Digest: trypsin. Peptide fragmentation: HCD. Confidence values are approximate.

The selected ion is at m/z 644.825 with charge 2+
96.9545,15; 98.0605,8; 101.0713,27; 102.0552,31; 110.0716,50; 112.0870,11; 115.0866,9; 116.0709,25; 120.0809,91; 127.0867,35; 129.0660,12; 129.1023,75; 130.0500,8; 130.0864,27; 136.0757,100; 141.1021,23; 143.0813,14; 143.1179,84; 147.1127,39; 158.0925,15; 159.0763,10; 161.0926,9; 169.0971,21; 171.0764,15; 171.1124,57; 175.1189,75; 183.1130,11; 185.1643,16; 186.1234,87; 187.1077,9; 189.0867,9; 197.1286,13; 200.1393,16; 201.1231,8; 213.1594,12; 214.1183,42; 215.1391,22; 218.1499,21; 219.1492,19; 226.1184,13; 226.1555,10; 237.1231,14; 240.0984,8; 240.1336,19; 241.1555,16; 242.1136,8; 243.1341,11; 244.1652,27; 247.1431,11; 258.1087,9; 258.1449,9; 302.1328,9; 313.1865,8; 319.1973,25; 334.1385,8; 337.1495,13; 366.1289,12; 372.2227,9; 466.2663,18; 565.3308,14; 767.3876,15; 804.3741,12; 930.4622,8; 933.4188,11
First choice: VASTYSDVFTAK, probability 0.99
Chemical formula: C58H89N13O20
Backbone bonds with an ion: 9 of 11
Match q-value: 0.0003
Residues the ladder does not order: V1-A2, S6-D7
Fragment ions: 120.0809 Imm-F, 129.1023 y1-H2O, 130.0864 y1-NH3, 136.0757 Imm-Y, 143.1179 a2, 147.1127 y1, 171.1124 b2, 200.1393 y2-H2O, 201.1231 y2-NH3, 218.1499 y2, 240.1336 b3-H2O, 258.1449 b3, 302.1328 internal-SDV, 319.1973 y3, 366.1289 internal-YSD, 466.2663 y4, 565.3308 y5, 767.3876 y7, 930.4622 y8